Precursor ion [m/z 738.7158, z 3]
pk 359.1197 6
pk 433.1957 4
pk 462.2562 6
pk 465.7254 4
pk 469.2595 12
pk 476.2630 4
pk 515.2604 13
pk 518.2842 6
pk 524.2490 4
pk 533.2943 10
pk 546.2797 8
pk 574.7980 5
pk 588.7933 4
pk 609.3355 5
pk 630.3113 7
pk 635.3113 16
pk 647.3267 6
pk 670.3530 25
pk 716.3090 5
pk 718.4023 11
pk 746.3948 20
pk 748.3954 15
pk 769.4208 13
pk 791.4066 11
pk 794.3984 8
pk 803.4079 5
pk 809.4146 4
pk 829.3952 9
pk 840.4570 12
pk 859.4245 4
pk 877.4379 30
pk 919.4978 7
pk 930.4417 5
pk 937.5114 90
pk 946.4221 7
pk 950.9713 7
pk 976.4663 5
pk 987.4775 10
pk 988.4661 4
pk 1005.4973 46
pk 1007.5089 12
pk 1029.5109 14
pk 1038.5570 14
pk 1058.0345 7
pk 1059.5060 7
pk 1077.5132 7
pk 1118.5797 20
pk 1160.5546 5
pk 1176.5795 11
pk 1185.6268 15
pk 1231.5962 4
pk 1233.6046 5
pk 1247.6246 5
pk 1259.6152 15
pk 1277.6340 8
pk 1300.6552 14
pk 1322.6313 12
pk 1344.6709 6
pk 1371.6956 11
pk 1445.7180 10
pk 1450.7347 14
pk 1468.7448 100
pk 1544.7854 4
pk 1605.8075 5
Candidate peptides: {"VTLASHHPADFTPAVHASLDK": "confident, 99%"}
PTMs: none | Calculated mass: 2213.1229 Da | Matched intensity: 65% | Cleavages seen: 15 of 20 | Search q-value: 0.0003
Explained peaks:
- 433.1957: int ASHH
- 462.2562: y(4)
- 469.2595: y(9)++
- 476.2630: int PAVHA
- 515.2604: b(10)++
- 533.2943: y(5)
- 588.7933: b(11)++
- 609.3355: b(6)
- 630.3113: b(12)-H2O++
- 670.3530: y(6)
- 718.4023: a(7)
- 746.3948: b(7)
- 769.4208: y(7)
- 794.3984: y(15)-H2O++
- 803.4079: y(15)++
- 840.4570: y(8)
- 919.4978: y(9)-H2O
- 937.5114: y(9)
- 950.9713: y(18)++
- 1007.5089: y(19)++
- 1029.5109: b(10)
- 1038.5570: y(10)
- 1058.0345: y(20)++
- 1176.5795: b(11)
- 1185.6268: y(11)
- 1259.6152: b(12)-H2O
- 1277.6340: b(12)
- 1300.6552: y(12)
- 1371.6956: y(13)
- 1445.7180: b(14)
- 1450.7347: y(14)-H2O
- 1468.7448: y(14)
- 1544.7854: b(15)
- 1605.8075: y(15)

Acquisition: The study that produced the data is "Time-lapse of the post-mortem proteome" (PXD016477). The sample was taken from Mus musculus. Experimental condition: strain: CBB6F1; material: mandible (dentary); genotype: wild type; treatment: post-mortem at 21 °C; time: 24 h post-mortem. enzyme=trypsin. For these measurements the instrument was Q Exactive.